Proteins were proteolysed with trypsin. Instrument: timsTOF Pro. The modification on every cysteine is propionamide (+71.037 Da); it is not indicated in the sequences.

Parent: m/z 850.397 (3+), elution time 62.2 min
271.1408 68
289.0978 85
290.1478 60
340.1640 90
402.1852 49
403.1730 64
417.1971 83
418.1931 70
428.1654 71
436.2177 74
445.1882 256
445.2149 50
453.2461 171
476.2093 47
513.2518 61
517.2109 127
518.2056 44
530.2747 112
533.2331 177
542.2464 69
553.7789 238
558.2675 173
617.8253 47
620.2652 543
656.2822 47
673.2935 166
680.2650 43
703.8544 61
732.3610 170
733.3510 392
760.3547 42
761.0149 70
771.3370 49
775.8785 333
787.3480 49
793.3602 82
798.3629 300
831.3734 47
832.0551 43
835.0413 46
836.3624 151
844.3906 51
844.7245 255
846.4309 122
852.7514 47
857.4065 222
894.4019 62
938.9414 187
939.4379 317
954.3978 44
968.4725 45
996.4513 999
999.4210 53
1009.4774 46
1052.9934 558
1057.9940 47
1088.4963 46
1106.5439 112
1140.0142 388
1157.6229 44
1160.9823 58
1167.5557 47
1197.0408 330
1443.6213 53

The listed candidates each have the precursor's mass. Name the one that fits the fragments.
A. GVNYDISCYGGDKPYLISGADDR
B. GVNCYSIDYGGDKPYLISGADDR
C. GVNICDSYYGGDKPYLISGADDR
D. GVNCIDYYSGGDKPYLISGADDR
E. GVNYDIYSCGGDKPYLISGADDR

Selected: D, GVNCIDYYSGGDKPYLISGADDR. Series b and y, matched ions: 16 for A, 18 for B, 20 for C, 25 for D and 16 for E.

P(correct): 99%
Marked peaks: 290.1478 is y2; 476.2093 is y4; 533.2331 is y5; 620.2652 is y6; 733.3510 is y7; 846.4309 is y8; 1106.5439 is y10; 553.7789 is y10^2; 617.8253 is y11^2; 703.8544 is y13^2; 732.3610 is y14^2; 775.8785 is y15^2; 857.4065 is y16^2; 938.9414 is y17^2; 996.4513 is y18^2; 1052.9934 is y19^2; 1140.0142 is y20^2; 1197.0408 is y21^2; 798.3629 is y21^3; 271.1408 is b3; 445.1882 is b4; 558.2675 is b5; 673.2935 is b6; 836.3624 is b7; 999.4210 is b8; 1443.6213 is b13; 428.1654 is b4-NH3; 530.2747 is a5; 844.3906 is precursor-H2O^3; 844.7245 is precursor-NH3^3; 289.0978 is int NC; 517.2109 is int NCID; 939.4379 is y17^2 M+1